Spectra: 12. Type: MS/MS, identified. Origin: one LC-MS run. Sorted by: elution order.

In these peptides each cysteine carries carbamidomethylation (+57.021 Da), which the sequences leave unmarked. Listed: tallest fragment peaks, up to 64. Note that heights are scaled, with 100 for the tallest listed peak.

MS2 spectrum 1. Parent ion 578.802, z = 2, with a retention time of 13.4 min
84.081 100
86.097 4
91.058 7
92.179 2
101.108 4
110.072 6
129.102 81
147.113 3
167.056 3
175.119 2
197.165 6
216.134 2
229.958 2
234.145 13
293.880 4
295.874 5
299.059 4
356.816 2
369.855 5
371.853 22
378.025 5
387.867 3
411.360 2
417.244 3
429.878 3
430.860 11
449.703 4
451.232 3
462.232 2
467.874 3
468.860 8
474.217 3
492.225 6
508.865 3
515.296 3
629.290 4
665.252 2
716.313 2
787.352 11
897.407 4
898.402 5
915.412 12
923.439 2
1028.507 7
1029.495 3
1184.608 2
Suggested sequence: KLQASHEESK
Posterior probability: 99%
Elemental formula: C48H81N15O18 | Theoretical neutral mass: 1155.5884 Da | Precursor neutral mass: 1155.589 Da | Order not shown by the fragments: none
Identified fragments: 84.081 = imm. K-NH3; 86.097 = imm. L/I; 101.108 = a1; 110.072 = imm. H; 129.102 = y1-H2O; 147.113 = y1; 216.134 = y2-H2O; 234.145 = y2; 449.703 = y8-NH3(2+); 462.232 = b8(2+); 474.217 = y4-H2O; 492.225 = y4; 629.290 = y5; 716.313 = y6; 787.352 = y7; 897.407 = y8-H2O; 898.402 = y8-NH3; 915.412 = y8; 1028.507 = y9

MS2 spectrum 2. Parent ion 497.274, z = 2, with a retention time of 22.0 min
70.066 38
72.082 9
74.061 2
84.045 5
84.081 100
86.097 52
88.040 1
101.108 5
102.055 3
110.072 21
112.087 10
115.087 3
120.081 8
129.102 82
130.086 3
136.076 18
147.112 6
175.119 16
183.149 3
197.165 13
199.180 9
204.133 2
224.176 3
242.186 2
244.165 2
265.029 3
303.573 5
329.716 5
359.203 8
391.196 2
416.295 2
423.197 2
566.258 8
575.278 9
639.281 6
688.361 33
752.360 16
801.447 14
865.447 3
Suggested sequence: KILTDM(ox)TR
Posterior probability: 99%
Elemental formula: C41H76N12O14S | Theoretical neutral mass: 992.5325 Da | Precursor neutral mass: 992.533 Da | Order not shown by the fragments: T4-D5, M6-T7
Identified fragments: 74.061 = imm. T; 84.081 = imm. K-NH3; 86.097 = imm. L/I; 88.040 = imm. D; 101.108 = a1; 112.087 = imm. R-NH3; 175.119 = y1; 224.176 = b2-H2O; 242.186 = b2; 359.203 = y3-CH4SO; 423.197 = y3; 575.278 = y5-CH4SO; 639.281 = y5; 688.361 = y6-CH4SO; 752.360 = y6; 801.447 = y7-CH4SO; 865.447 = y7

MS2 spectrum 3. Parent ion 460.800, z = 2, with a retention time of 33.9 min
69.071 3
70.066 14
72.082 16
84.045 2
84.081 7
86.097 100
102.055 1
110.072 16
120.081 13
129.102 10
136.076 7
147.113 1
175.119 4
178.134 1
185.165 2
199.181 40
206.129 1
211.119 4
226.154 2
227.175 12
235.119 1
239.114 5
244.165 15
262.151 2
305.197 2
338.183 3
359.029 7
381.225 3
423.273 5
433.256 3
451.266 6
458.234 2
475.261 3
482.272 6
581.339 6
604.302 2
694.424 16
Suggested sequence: IILVTHPK
Posterior probability: 99%
Elemental formula: C44H77N11O10 | Theoretical neutral mass: 919.5855 Da | Protein: Trafficking protein particle complex subunit (At1g51160, A0A384KVJ5) | Location: 114-121 | Precursor neutral mass: 919.585 Da | Order not shown by the fragments: none
Identified fragments: 70.066 = imm. P; 72.082 = imm. V; 84.081 = imm. K-NH3; 86.097 = imm. L/I; 110.072 = imm. H; 129.102 = y1-H2O; 147.113 = y1; 199.181 = a2; 211.119 = internal TH-CO; 226.154 = y2-H2O; 227.175 = b2; 235.119 = internal HP; 239.114 = internal TH; 244.165 = y2; 338.183 = internal VTH; 381.225 = y3; 451.266 = internal LVTH; 482.272 = y4; 581.339 = y5; 694.424 = y6

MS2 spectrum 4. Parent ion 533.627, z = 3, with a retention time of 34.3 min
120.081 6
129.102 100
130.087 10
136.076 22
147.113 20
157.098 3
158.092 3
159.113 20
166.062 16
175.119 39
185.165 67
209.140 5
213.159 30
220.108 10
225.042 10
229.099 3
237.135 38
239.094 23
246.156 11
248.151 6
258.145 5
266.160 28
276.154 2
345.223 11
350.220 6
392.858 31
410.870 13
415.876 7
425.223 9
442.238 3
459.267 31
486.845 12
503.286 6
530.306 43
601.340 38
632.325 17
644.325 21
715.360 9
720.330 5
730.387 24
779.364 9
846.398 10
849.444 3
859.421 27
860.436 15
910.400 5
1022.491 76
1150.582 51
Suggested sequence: VLVHKYEEAANVAR
Posterior probability: 99%
Elemental formula: C71H115N21O21 | Theoretical neutral mass: 1597.8576 Da | Precursor neutral mass: 1597.859 Da | Order not shown by the fragments: V1-L2
Identified fragments: 136.076 = imm. Y; 158.092 = y1-NH3; 175.119 = y1; 185.165 = a2; 209.140 = internal VH-CO; 213.159 = b2; 237.135 = internal VH; 246.156 = y2; 266.160 = internal HK; 345.223 = y3; 350.220 = internal LVH; 442.238 = y4-NH3; 459.267 = y4; 530.306 = y5; 601.340 = y6; 644.325 = y11(2+); 730.387 = y7; 859.421 = y8; 1022.491 = y9; 1150.582 = y10

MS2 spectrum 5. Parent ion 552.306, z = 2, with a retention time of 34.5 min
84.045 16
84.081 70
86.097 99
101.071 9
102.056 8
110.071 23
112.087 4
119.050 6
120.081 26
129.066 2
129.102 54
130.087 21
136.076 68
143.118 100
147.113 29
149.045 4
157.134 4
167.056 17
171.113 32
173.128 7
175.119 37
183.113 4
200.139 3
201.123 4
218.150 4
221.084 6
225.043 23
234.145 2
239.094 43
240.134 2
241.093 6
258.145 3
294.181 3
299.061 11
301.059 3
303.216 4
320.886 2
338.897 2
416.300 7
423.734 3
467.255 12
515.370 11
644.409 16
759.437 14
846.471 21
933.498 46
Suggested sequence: GLSSDEVLKR
Posterior probability: 99%
Elemental formula: C46H82N14O17 | Theoretical neutral mass: 1102.5982 Da | Precursor neutral mass: 1102.597 Da | Order not shown by the fragments: G1-L2
Identified fragments: 84.045 = imm. E-H2O; 84.081 = imm. K-NH3; 86.097 = imm. L/I; 102.056 = imm. E; 112.087 = imm. R-NH3; 143.118 = a2; 171.113 = b2; 173.128 = internal LS-CO; 175.119 = y1; 183.113 = internal LS-H2O; 201.123 = internal LS; 240.134 = b3-H2O; 258.145 = b3; 303.216 = y2; 416.300 = y3; 423.734 = y7(2+); 467.255 = y8(2+); 515.370 = y4; 644.409 = y5; 759.437 = y6; 846.471 = y7; 933.498 = y8

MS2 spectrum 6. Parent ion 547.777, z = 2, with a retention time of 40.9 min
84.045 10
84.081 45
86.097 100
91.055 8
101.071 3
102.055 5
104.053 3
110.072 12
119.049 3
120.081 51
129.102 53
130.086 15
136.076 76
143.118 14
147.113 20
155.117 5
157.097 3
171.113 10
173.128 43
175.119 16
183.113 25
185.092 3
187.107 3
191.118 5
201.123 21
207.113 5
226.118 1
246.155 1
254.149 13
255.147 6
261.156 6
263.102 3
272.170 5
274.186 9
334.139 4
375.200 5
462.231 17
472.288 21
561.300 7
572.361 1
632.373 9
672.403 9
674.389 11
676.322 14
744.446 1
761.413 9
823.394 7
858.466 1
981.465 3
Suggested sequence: LSAFDVSNNK
Posterior probability: 99%
Elemental formula: C47H75N13O17 | Theoretical neutral mass: 1093.5404 Da | Precursor neutral mass: 1093.539 Da | Order not shown by the fragments: none
Identified fragments: 84.081 = imm. K-NH3; 86.097 = imm. L/I; 120.081 = imm. F; 129.102 = y1-H2O; 130.086 = y1-NH3; 147.113 = y1; 173.128 = a2; 183.113 = b2-H2O; 187.107 = internal VS; 201.123 = b2; 254.149 = b3-H2O; 261.156 = y2; 263.102 = internal FD; 334.139 = internal AFD; 375.200 = y3; 462.231 = y4; 561.300 = y5; 676.322 = y6; 823.394 = y7; 981.465 = y9

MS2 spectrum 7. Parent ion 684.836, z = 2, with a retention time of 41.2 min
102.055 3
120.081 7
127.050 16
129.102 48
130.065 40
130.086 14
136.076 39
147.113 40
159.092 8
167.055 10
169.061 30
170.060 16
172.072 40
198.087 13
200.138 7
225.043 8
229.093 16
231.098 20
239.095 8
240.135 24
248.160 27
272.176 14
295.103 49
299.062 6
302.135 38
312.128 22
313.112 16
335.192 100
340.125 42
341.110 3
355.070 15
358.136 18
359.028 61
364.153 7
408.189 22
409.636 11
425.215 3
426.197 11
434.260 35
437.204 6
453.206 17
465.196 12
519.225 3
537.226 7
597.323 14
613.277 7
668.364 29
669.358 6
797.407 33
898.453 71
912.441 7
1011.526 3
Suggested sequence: EGGNITEAYVSTK
Posterior probability: 99%
Elemental formula: C58H93N15O23 | Theoretical neutral mass: 1367.6569 Da | Precursor neutral mass: 1367.657 Da | Order not shown by the fragments: E1-N4
Identified fragments: 102.055 = a1; 129.102 = y1-H2O; 130.086 = y1-NH3; 136.076 = imm. Y; 147.113 = y1; 169.061 = b2-H2O; 172.072 = internal GN; 229.093 = internal GGN; 231.098 = internal TE; 248.160 = y2; 302.135 = internal TEA; 335.192 = y3; 340.125 = b4-H2O; 341.110 = b4-NH3; 358.136 = b4; 364.153 = internal EAY; 434.260 = y4; 453.206 = b5-H2O; 465.196 = internal TEAY; 597.323 = y5; 668.364 = y6; 797.407 = y7; 898.453 = y8; 1011.526 = y9

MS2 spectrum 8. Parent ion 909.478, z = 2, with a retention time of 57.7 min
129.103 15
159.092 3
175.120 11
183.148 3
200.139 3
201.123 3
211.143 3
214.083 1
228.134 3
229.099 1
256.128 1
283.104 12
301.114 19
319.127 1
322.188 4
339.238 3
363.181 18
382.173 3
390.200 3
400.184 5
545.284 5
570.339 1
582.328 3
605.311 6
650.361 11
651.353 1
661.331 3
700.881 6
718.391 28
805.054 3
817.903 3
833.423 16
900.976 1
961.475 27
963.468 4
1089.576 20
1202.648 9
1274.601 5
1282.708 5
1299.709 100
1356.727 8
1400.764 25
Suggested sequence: GSSSVTPLKQDILEGMR
Posterior probability: 99%
Elemental formula: C76H132N22O27S | Theoretical neutral mass: 1816.9353 Da | Precursor neutral mass: 1816.941 Da | Order not shown by the fragments: G1-S4, L13-E14, G15-M16
Identified fragments: 175.120 = y1; 183.148 = internal PL-CO; 201.123 = internal VT; 211.143 = internal PL; 214.083 = b3-H2O; 301.114 = b4-H2O; 319.127 = b4; 339.238 = internal PLK; 363.181 = y3; 400.184 = b5-H2O; 545.284 = y9(2+); 582.328 = internal PLKQD; 605.311 = y5; 650.361 = y11(2+); 700.881 = y12(2+); 718.391 = y6; 833.423 = y7; 900.976 = precursor-NH3(2+); 961.475 = y8; 1089.576 = y9; 1202.648 = y10; 1282.708 = y11-NH3; 1299.709 = y11; 1400.764 = y12

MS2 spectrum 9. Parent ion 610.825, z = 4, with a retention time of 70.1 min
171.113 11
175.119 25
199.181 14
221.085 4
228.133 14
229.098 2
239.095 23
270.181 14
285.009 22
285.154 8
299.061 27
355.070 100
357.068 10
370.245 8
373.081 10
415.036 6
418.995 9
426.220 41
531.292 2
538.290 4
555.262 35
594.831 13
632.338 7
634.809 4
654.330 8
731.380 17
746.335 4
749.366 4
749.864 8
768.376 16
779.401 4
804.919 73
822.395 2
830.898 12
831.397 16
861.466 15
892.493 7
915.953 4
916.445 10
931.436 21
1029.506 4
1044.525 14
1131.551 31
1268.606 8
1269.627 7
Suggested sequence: VGIIGGLGLYGATHSLYNVEGGHR
Posterior probability: 99%
Elemental formula: C109H170N32O32 | Theoretical neutral mass: 2439.2659 Da | Precursor neutral mass: 2439.271 Da | Order not shown by the fragments: V1-I3, G5-L7, G8-L9, G11-T13, G21-H23
Identified fragments: 175.119 = y1; 228.133 = internal IGG; 270.181 = b3; 285.154 = internal GGLG; 426.220 = y4; 555.262 = y5; 634.809 = y11(2+); 654.330 = y6; 749.366 = y14(2+); 749.864 = y14(2+) iso1; 768.376 = y7; 830.898 = y15(2+); 831.397 = y15(2+) iso1; 915.953 = y17(2+); 931.436 = y8; 1029.506 = y20(2+); 1044.525 = y9; 1131.551 = y10; 1268.606 = y11

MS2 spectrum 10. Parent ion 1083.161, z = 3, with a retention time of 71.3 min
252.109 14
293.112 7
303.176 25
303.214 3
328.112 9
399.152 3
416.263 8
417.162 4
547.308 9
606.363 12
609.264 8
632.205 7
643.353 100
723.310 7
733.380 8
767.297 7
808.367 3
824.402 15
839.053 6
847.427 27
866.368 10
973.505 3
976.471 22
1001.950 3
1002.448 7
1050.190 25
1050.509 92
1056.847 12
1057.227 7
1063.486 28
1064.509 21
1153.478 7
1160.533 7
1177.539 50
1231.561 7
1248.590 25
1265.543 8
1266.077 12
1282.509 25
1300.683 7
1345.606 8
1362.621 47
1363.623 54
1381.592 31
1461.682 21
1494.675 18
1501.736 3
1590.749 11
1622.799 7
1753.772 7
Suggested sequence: ESEAVEQQHDEVLYEVNANSENWMIAGR
Posterior probability: 99%
Elemental formula: C137H207N39O51S | Theoretical neutral mass: 3246.4524 Da | Precursor neutral mass: 3246.461 Da | Order not shown by the fragments: E1-A4, V5-D10, A26-R28
Identified fragments: 293.112 = internal YE; 303.176 = y3; 328.112 = b3-H2O; 399.152 = b4-H2O; 416.263 = y4; 417.162 = b4; 547.308 = y5; 733.380 = y6; 847.427 = y7; 976.471 = y8; 1063.486 = y9; 1153.478 = b10; 1160.533 = y10-NH3; 1177.539 = y10; 1231.561 = y11-NH3; 1248.590 = y11; 1282.509 = b11; 1345.606 = y12-NH3; 1362.621 = y12; 1363.623 = y12 iso1; 1381.592 = b12; 1461.682 = y13; 1494.675 = b13; 1590.749 = y14; 1753.772 = y15

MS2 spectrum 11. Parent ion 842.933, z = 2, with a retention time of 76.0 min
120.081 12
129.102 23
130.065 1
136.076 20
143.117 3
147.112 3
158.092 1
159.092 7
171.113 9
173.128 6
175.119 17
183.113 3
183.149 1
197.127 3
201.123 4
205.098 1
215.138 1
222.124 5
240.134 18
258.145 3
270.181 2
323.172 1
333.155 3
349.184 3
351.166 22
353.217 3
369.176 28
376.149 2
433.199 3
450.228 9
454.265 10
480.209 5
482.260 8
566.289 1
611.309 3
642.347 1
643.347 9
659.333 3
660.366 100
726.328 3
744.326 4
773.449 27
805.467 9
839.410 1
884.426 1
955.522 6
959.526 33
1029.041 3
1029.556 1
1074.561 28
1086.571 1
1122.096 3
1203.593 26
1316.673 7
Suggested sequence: (pyro)-QKEIEDWLPITSSR
Posterior probability: 99%
Elemental formula: C75H117N19O25 | Theoretical neutral mass: 1683.8468 Da | Protein: Lysine histidine transporter 1 (LHT1, Q9FKS8) | Location: 21-34 | Precursor neutral mass: 1683.851 Da | Order not shown by the fragments: Q1-K2, P9-I10
Identified fragments: 158.092 = y1-NH3; 159.092 = imm. W; 175.119 = y1; 197.127 = internal IT-H2O; 215.138 = internal IT; 222.124 = b2-H2O; 240.134 = b2; 258.145 = internal KE; 349.184 = y3; 351.166 = b3-H2O; 369.176 = b3; 433.199 = y4-NH3; 450.228 = y4; 454.265 = a4; 482.260 = b4; 611.309 = b5; 642.347 = y6-H2O; 643.347 = y6-NH3; 660.366 = y6; 726.328 = b6; 773.449 = y7; 959.526 = y8; 1074.561 = y9; 1203.593 = y10; 1316.673 = y11

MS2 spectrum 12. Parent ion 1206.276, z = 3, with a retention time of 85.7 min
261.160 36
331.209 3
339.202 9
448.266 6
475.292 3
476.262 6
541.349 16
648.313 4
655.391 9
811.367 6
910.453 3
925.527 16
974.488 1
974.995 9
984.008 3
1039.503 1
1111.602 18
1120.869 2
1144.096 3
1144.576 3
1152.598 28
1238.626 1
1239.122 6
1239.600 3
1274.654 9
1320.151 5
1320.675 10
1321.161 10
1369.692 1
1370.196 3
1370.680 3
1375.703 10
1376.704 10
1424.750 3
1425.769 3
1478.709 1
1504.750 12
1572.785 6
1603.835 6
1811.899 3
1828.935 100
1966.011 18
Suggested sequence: FLLTSTSEVYGDPLQHPQVETYWGNVNPIGVR
Posterior probability: 99%
Elemental formula: C165H246N42O50 | Theoretical neutral mass: 3615.7998 Da | Precursor neutral mass: 3615.806 Da | Order not shown by the fragments: F1-L2, L3-T4, S5-E8, G11-D12, P13-Q15, P17-Q18, G24-V26, P28-I29, G30-R32
Identified fragments: 261.160 = b2; 331.209 = y3; 339.202 = internal PLQ; 475.292 = b4; 476.262 = internal PLQH; 541.349 = y5; 655.391 = y6; 925.527 = y9; 974.488 = y17-H2O(2+); 974.995 = y17-NH3(2+); 1111.602 = y10; 1144.096 = y20-NH3(2+); 1152.598 = y20(2+); 1238.626 = y22(2+); 1274.654 = y11; 1320.151 = y23(2+); 1369.692 = y24(2+); 1370.196 = y24(2+) iso1; 1375.703 = y12; 1376.704 = y12 iso1; 1504.750 = y13; 1603.835 = y14; 1811.899 = y16-NH3; 1828.935 = y16; 1966.011 = y17

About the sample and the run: The sample under study is from Arabidopsis thaliana. Sample conditions: strain: Col-0; material: roots; treatment: naphthyl acetic acid; dose: 5 µM; time: 3 days after treatment (17 days growth); medium: 0.3x Murashige and Skoog, 1% sucrose, liquid; extract: anti-GFP co-immunoprecipitation of crosslinked microsomes. Proteolysis was carried out with trypsin. Instrument: Q Exactive.